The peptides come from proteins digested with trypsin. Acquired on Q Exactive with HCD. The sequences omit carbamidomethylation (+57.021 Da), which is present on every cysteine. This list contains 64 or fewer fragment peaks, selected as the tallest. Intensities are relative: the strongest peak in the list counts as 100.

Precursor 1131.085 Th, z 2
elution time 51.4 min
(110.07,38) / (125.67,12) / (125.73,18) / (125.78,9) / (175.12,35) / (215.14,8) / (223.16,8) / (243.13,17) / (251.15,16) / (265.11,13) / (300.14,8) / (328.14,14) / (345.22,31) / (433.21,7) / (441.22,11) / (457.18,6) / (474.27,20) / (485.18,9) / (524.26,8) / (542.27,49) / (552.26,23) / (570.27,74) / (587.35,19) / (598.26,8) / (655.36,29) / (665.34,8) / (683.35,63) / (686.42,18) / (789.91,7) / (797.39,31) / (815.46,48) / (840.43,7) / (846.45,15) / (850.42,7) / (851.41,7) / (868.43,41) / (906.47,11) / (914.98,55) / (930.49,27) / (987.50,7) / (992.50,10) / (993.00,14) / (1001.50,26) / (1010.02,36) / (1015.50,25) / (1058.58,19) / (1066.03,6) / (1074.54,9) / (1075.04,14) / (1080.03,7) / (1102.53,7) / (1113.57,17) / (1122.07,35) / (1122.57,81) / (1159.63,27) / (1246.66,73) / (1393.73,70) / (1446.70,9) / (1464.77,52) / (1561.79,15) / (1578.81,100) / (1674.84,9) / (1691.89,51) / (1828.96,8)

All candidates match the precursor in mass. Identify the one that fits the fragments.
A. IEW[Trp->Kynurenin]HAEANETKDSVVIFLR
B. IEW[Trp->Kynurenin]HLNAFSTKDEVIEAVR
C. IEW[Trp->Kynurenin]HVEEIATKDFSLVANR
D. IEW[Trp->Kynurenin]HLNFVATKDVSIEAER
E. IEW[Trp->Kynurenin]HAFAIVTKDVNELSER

Answer: B (IEW[Trp->Kynurenin]HLNAFSTKDEVIEAVR).

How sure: 0.90
Assigned peaks: 110.07 (H immonium), 175.12 (y1), 215.14 (a2), 223.16 (internal HL-CO), 243.13 (b2), 251.15 (internal HL), 300.14 (internal W[Trp->Kynurenin]H-CO), 328.14 (internal W[Trp->Kynurenin]H), 345.22 (y3), 433.21 (b3), 441.22 (internal W[Trp->Kynurenin]HL), 457.18 (internal EW[Trp->Kynurenin]H), 474.27 (y4), 542.27 (a4), 552.26 (b4-H2O), 570.27 (b4), 587.35 (y5), 655.36 (a5), 665.34 (b5-H2O), 683.35 (b5), 686.42 (y6), 789.91 (y14++), 797.39 (b6), 815.46 (y7), 840.43 (a7), 846.45 (y15++), 850.42 (b7-H2O), 851.41 (b7-NH3), 868.43 (b7), 906.47 (y16-NH3++), 914.98 (y16++), 930.49 (y8), 987.50 (a8), 1001.50 (y17-NH3++), 1010.02 (y17++), 1015.50 (b8), 1058.58 (y9), 1066.03 (y18-NH3++), 1074.54 (y18++), 1075.04 (y18++ 13C), 1102.53 (b9), 1122.07 (precursor-H2O++), 1122.57 (precursor-NH3++), 1159.63 (y10), 1246.66 (y11), 1393.73 (y12), 1446.70 (b12), 1464.77 (y13), 1561.79 (y14-NH3), 1578.81 (y14), 1691.89 (y15), 1828.96 (y16)